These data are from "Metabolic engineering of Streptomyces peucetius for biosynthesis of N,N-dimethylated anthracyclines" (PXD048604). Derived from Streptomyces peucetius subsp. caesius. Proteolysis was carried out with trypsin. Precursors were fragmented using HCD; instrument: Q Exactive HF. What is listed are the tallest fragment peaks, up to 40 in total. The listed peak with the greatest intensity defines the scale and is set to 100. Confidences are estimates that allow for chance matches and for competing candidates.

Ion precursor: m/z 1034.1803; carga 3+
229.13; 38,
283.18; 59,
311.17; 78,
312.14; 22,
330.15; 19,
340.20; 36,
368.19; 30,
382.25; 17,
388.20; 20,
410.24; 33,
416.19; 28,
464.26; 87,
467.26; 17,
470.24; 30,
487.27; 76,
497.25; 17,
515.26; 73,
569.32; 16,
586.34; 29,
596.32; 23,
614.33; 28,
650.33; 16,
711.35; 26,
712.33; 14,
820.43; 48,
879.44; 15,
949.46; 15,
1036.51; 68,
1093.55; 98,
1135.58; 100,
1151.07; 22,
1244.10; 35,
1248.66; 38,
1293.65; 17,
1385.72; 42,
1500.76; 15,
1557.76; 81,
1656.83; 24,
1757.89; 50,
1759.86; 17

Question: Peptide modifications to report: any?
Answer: No reportable modification.

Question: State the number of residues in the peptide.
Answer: 30 residues long.

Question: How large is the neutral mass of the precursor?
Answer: 3099.519 Da, the result of (m/z minus 1.00728) times 3.

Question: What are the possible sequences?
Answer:
- FGPGGVVWDPMTVTVGDHIVSEGLADAFAR - near certain

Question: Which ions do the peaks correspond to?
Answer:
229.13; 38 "y2-NH3",
283.18; 59 "?",
311.17; 78 "internal PGGV",
312.14; 22 "internal PMT-H2O",
330.15; 19 "internal PMT",
340.20; 36 "?",
368.19; 30 "?",
382.25; 17 "?",
388.20; 20 "a5",
410.24; 33 "internal PGGVV",
416.19; 28 "b5",
464.26; 87 "y4",
467.26; 17 "?",
470.24; 30 "?",
487.27; 76 "a6",
497.25; 17 "b6-H2O",
515.26; 73 "b6",
569.32; 16 "?",
586.34; 29 "a7",
596.32; 23 "b7-H2O",
614.33; 28 "b7",
650.33; 16 "y6",
711.35; 26 "?",
712.33; 14 "?",
820.43; 48 "y8",
879.44; 15 "y17++",
949.46; 15 "?",
1036.51; 68 "y10",
1093.55; 98 "y21++",
1135.58; 100 "y11",
1151.07; 22 "y22++",
1244.10; 35 "y23++",
1248.66; 38 "y12",
1293.65; 17 "y24++",
1385.72; 42 "y13",
1500.76; 15 "y14",
1557.76; 81 "y15",
1656.83; 24 "y16",
1757.89; 50 "y17",
1759.86; 17 "?"

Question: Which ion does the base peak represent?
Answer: Identity of m/z 1135.58: y11 - the last 11 residues (VSEGLADAFAR), charge 1+.

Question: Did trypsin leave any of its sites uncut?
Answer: It has none.

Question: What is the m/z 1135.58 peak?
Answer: For m/z 1135.58, the assignment is y11: the last 11 residues (VSEGLADAFAR), charge 1+.